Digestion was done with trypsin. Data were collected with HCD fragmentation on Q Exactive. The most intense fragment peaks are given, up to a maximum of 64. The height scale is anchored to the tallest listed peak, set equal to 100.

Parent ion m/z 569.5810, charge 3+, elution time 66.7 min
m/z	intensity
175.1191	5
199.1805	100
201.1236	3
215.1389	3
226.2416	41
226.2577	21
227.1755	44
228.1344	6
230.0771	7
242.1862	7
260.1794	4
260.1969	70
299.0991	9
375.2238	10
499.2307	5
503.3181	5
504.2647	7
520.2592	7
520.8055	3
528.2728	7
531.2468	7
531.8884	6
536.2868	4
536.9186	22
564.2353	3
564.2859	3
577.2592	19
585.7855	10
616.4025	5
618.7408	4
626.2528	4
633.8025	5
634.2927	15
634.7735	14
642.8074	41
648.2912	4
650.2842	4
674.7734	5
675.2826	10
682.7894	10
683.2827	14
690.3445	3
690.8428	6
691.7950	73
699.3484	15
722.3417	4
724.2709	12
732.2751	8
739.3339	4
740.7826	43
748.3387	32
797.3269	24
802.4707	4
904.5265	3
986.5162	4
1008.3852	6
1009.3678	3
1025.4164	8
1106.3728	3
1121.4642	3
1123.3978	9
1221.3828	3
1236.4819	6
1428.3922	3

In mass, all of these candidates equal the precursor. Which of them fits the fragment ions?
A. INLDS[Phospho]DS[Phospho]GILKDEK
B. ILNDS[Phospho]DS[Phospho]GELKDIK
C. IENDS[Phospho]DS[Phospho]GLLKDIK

B. How many b and y ions does each candidate match? 4 for A, 10 for B and 6 for C.

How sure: firm
Assignments: 199.18 a2 | 227.18 b2 | 228.13 LN internal | 230.08 ND internal | 242.19 y2-H2O | 260.20 y2 | 375.22 y3 | 503.32 y4 | 531.89 y13^3 | 536.92 precursor-H3PO4^3 | 577.26 y10-H3PO4^2 | 616.40 y5 | 626.25 y10^2 | 634.77 y11-H3PO4^2 | 675.28 b12-H3PO4^2 | 691.80 y12-H3PO4^2 | 724.27 b12^2 | 732.28 y12-NH3^2 | 740.78 y12^2 | 748.34 y13-H3PO4^2 | 797.33 y13^2 | 802.47 y7 | 986.52 y9-H3PO4